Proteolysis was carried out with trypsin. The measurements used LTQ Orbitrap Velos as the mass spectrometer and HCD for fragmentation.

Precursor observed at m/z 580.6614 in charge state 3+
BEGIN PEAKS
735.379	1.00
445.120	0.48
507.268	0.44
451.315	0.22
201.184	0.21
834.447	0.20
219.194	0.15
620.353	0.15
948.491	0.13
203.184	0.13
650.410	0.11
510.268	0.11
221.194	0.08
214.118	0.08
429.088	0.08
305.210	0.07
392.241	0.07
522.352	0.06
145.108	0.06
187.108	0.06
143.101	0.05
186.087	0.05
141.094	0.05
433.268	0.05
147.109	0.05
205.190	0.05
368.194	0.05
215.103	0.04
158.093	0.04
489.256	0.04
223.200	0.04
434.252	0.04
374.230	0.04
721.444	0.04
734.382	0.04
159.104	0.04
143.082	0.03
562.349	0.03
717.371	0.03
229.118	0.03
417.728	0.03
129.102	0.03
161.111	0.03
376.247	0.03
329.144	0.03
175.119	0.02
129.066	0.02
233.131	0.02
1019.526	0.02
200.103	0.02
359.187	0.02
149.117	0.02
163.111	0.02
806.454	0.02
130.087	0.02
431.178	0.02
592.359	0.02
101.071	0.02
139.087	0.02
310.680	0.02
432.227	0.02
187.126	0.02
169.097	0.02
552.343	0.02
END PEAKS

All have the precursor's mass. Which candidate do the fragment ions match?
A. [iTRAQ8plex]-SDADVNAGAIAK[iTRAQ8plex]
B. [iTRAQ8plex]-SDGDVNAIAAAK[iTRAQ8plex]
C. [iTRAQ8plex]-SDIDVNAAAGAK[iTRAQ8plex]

C fits best.

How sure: high
Assignments:
| m/z | ion |
|---|---|
| 101.071 | internal AG-CO |
| 129.066 | internal AG |
| 143.082 | internal AA |
| 158.093 | internal NA-CO |
| 186.087 | internal NA |
| 187.108 | internal DV-CO |
| 200.103 | internal AAG |
| 214.118 | internal VN |
| 215.103 | internal DV |
| 229.118 | internal DI |
| 305.210 | cleaved tag |
| 329.144 | internal DVN |
| 392.241 | b1 |
| 451.315 | y1 |
| 489.256 | b2-H2O |
| 507.268 | b2 |
| 522.352 | y2 |
| 562.349 | y3-NH3 |
| 592.359 | a3 |
| 620.353 | b3 |
| 650.410 | y4 |
| 717.371 | b4-H2O |
| 721.444 | y5 |
| 735.379 | b4 |
| 806.454 | a5 |
| 834.447 | b5 |
| 948.491 | b6 |
| 1019.526 | b7 |